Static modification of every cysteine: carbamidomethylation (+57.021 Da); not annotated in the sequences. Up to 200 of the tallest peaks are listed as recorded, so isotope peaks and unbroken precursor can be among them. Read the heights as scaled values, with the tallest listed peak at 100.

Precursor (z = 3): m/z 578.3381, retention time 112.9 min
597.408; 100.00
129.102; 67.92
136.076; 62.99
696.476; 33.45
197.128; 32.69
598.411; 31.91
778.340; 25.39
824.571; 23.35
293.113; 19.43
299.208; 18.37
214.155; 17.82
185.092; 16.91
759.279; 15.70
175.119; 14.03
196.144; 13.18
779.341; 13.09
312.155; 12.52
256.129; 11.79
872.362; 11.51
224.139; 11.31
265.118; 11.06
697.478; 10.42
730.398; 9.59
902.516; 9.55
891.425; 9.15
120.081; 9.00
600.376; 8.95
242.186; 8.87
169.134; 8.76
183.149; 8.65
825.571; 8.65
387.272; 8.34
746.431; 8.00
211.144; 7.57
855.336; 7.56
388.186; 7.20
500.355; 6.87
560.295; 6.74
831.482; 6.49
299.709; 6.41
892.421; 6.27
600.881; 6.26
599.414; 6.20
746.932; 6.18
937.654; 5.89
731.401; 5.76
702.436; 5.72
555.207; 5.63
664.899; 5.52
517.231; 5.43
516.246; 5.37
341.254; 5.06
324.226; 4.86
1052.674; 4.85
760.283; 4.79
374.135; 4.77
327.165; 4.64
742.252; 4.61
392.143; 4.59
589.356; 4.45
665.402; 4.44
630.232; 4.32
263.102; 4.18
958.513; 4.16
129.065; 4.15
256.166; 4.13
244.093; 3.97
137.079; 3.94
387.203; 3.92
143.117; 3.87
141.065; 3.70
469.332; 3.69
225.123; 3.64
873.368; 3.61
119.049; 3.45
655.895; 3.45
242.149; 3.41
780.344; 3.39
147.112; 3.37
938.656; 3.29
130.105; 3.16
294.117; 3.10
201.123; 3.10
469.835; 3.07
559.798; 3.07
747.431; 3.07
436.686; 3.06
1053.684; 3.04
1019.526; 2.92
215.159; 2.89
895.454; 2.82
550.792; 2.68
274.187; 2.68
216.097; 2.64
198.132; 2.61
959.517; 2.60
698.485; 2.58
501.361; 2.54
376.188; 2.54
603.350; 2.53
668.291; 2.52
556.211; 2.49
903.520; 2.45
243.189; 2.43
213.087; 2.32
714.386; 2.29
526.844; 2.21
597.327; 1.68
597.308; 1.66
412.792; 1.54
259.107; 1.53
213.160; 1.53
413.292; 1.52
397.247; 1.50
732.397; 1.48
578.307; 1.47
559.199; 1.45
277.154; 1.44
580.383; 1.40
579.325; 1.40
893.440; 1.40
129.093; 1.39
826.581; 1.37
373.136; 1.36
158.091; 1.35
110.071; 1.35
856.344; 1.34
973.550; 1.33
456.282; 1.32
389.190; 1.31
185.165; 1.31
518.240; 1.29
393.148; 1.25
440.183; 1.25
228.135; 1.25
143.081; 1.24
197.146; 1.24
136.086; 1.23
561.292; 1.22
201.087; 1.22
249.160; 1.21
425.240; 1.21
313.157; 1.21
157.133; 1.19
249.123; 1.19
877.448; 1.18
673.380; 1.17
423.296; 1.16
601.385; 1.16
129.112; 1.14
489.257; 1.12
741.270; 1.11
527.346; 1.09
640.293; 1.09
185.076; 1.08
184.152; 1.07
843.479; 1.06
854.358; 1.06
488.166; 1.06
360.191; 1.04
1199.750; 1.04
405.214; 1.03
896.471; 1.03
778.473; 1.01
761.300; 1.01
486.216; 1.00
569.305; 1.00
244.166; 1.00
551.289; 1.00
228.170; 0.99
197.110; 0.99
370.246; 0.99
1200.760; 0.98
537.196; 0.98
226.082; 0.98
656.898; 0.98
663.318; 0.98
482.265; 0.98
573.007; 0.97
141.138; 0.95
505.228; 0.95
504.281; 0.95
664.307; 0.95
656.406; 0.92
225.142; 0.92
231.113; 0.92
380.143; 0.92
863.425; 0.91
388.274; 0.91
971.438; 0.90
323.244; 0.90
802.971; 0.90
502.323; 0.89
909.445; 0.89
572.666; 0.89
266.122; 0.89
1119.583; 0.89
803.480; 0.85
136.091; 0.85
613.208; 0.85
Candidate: QLYEFDIKVPLLVR
ID confidence: 0.99
Other candidates: -
PTMs: none
Chemical formula: C83H133N19O21
Mass error: +0.1 ppm
Bond coverage: 13 of 13
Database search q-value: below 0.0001
Source protein: N-acetylglucosamine-6-sulfatase (GNS, P15586)
Position in protein: 342-355
Stretches of unproven order: none
Labelled peaks: 120.081: imm F, 129.112: imm R, 136.076: imm Y, 137.079: imm Y M+1, 158.091: y1-NH3, 169.134: int(VP-CO), 175.119: y1, 183.149: int(PL-CO), 184.152: int(PL-CO) M+1, 185.165: int(LV-CO), 197.128: int(VP), 198.132: int(VP) M+1, 211.144: int(PL), 213.160: int(LV), 214.155: a2, 215.159: a2 M+1, 224.139: b2-H2O, 225.123: b2-NH3, 225.142: b2-H2O M+1, 228.170: int(KV), 242.149: b2, 242.186: int(IK), 243.189: int(IK) M+1, 249.160: int(LY-CO), 263.102: int(FD), 265.118: int(YE-CO), 266.122: int(YE-CO) M+1, 274.187: y2, 277.154: int(LY), 293.113: int(YE), 294.117: int(YE) M+1, 299.208: y5++, 299.709: y5++ M+1, 324.226: int(PLL), 341.254: int(IKV), 370.246: y3-NH3, 374.135: int(EFD-H2O), 376.188: int(FDI), 387.203: b3-H2O, 387.272: y3, 388.186: b3-NH3, 388.274: y3 M+1, 389.190: b3-NH3 M+1, 392.143: int(EFD), 393.148: int(EFD) M+1, 405.214: b3, 412.792: y7++, 413.292: y7++ M+1, 423.296: int(VPLL), 440.183: int(YEF), 456.282: int(DIKV), 469.332: y8++, 469.835: y8++ M+1, 500.355: y4, 501.361: y4 M+1, 504.281: int(FDIK), 505.228: int(EFDI), 516.246: b4-H2O, 517.231: b4-NH3, 526.844: y9++, 527.346: y9++ M+1, 555.207: int(YEFD), 556.211: int(YEFD) M+1, 559.798: b9-H2O++, 560.295: b9-NH3++, 572.666: precursor-NH3+++, 580.383: y5-NH3, 597.408: y5, 598.411: y5 M+1, 599.414: y5 M+2, 600.376: y10++, 600.881: y10++ M+1, 601.385: y10++ M+2, 655.895: y11-H2O++, 663.318: b5-H2O, 664.899: y11++, 665.402: y11++ M+1, 696.476: y6, 697.478: y6 M+1, 698.485: y6 M+2, 746.431: y12++, 746.932: y12++ M+1, 747.431: y12++ M+2, 778.340: b6-H2O, 779.341: b6-H2O M+1, 780.344: b6-H2O M+2, 802.971: y13++, 803.480: y13++ M+1, 824.571: y7, 825.571: y7 M+1, 826.581: y7 M+2, 891.425: b7-H2O, 892.421: b7-H2O M+1, 937.654: y8, 938.656: y8 M+1, 1019.526: b8-H2O, 1052.674: y9, 1053.684: y9 M+1, 1199.750: y10, 1200.760: y10 M+1

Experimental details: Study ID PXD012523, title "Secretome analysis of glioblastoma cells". The biological source of the sample is Homo sapiens. The study asks which proteins glioblastoma cells secrete under hypoxia in a PERK-dependent way. Conditioned serum-free media from LN308 cells were collected after 72 h under hypoxia or normoxia, with or without the PERK inhibitor GSK2606414, and analysed by label-free shotgun proteomics. The peptides come from proteins digested with trypsin. The fragmentation method was HCD, and the measurements were made on Q Exactive.